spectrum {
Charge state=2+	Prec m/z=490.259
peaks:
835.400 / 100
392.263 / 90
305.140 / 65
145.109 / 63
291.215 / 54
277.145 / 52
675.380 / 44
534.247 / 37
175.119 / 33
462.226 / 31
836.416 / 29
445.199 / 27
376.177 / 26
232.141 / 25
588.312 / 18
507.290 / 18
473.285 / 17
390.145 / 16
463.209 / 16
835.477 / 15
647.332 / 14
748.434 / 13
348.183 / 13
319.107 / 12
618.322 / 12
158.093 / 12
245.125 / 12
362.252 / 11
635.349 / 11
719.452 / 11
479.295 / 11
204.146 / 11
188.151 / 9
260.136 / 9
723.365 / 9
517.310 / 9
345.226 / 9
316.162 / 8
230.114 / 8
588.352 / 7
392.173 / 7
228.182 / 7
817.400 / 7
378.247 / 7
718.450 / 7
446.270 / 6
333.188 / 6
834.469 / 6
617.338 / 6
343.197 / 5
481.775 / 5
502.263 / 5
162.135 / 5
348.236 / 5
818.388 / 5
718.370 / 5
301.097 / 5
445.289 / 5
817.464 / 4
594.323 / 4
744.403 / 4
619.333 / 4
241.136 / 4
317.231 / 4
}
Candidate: [iTRAQ4plex]-C[Carbamidomethyl]SAALASR
Estimated confidence: 0.99
Modified residues: an iTRAQ 4-plex tag on the N-terminus and carbamidomethylation on C1; Elemental formula: C36[13C]3H70N13[15N]O13S; Calculated monoisotopic mass: 978.5038 Da; Intensity explained: 40%; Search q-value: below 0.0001; Protein match: Vitamin K epoxide reductase complex subunit 1-like protein 1 (Vkorc1l1, Q6TEK5); Location: 58-65; Precursor neutral mass: 978.503 Da; Order not shown by the fragments: none
Fragment matches: 305.140 b1; 145.109 whole tag; 277.145 a1; 675.380 y7; 534.247 b4; 175.119 y1; 445.199 b3-18; 463.209 b3; 647.332 b5; 158.093 y1-17; 245.125 y2-17; 517.310 y5; 316.162 y3-17; 230.114 internal SAA; 588.352 y6; 392.173 b2; 446.270 y4; 333.188 y3; 343.197 internal SAAL; 718.370 b6; 619.333 a5

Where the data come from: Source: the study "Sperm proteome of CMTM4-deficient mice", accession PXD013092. The sample originates from Mus musculus. Recorded for this sample: material: sperm; itraq mix: Cmtm4 knockout and wild type. The enzyme used for digestion was trypsin. Tandem mass spectra were obtained on Q Exactive.